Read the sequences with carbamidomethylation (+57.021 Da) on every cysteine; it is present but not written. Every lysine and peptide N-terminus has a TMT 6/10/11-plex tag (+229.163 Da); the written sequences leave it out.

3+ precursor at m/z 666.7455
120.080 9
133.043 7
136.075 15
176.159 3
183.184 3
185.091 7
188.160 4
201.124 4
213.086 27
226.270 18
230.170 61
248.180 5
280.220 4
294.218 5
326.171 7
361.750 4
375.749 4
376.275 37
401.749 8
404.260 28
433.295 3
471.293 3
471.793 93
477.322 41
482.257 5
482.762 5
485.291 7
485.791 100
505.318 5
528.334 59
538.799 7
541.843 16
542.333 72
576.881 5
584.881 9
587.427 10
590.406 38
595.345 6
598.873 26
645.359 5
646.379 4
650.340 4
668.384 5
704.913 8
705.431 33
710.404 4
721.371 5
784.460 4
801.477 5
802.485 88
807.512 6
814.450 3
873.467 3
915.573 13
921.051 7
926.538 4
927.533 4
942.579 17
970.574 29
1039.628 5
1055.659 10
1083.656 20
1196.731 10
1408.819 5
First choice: KYGYILPDITK
Probability: 0.99
Also possible: none in contention
PTMs: only the fixed ones
Calculated mass: 1997.2170 Da
Mass error: -1.2 ppm
Explained intensity: 68%
Bonds covered: 10 of 10
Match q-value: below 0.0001
From protein: Large ribosomal subunit protein uL15m (MRPL15, Q9P015)
Neutral mass: 1997.215 Da
Annotated peaks:
  136.075 Imm-Y
  185.091 internal PD-CO
  213.086 internal PD
  230.170 whole tag
  294.218 b1++
  326.171 internal LPD
  375.749 b2++
  376.275 y1
  401.749 y5++
  404.260 b3++
  477.322 y2
  485.791 b4++
  542.333 b5++
  587.427 b1
  590.406 y3
  598.873 b6++
  704.913 b8++
  705.431 y4
  802.485 y5
  807.512 b3
  915.573 y6
  942.579 a4
  970.574 b4
  1055.659 a5
  1083.656 b5
  1196.731 b6
  1408.819 b8

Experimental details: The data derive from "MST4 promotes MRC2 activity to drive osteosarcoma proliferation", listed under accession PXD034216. Taxon: Homo sapiens. The sample: strain: SaOS-2; material: osteosarcoma cells; tmt mix: MST4 overexpression and empty vector control, three replicates each. Digestion was done with trypsin. Fragment spectra were generated by HCD and measured on Orbitrap Fusion.